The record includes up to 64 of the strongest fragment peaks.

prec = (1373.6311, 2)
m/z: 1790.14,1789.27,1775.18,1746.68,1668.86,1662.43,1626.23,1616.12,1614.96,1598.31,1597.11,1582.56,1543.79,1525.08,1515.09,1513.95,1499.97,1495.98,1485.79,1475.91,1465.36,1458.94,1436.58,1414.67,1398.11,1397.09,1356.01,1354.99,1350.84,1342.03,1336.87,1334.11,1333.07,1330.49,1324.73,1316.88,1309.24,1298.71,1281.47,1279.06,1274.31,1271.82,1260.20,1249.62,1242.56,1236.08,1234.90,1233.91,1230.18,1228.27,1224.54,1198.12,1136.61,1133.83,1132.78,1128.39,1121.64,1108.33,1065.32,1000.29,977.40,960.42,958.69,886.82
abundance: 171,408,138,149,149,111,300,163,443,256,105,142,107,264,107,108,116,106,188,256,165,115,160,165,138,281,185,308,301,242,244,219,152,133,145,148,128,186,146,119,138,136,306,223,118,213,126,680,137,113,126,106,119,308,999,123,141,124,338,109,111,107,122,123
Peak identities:
1132.78,y10
1233.91,y11
1397.09,y12
1525.08,y13
1626.23,y14
1789.27,y15
1065.32,y18²⁺
1260.20,y21²⁺
1316.88,y22²⁺
958.69,b8
1121.64,b9
1350.84,b11
1513.95,b12
1614.96,b13
1495.98,b12-H2O
1133.83,y10 M+1
1234.90,y11 M+1
1398.11,y12 M+1
1515.09,b12 M+1
1616.12,b13 M+1
1790.14,y15 M+1
Best hit: NIM(+15.99)ENPGWYTQYTPYQAEIAQGR - good
Theoretical neutral mass: 2745.2493 Da; Matched intensity: 47%; Bonds covered: 9 of 22; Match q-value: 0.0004; Neutral mass: 2745.248 Da; Order taken from the database: M3-N5, P6-W8, P14-R23

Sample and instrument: The sample originates from Selaginella moellendorffii. The protease here was trypsin. Instrument: Orbitrap Fusion Lumos. Low-resolution MS/MS; allow 0.5 m/z on fragment masses.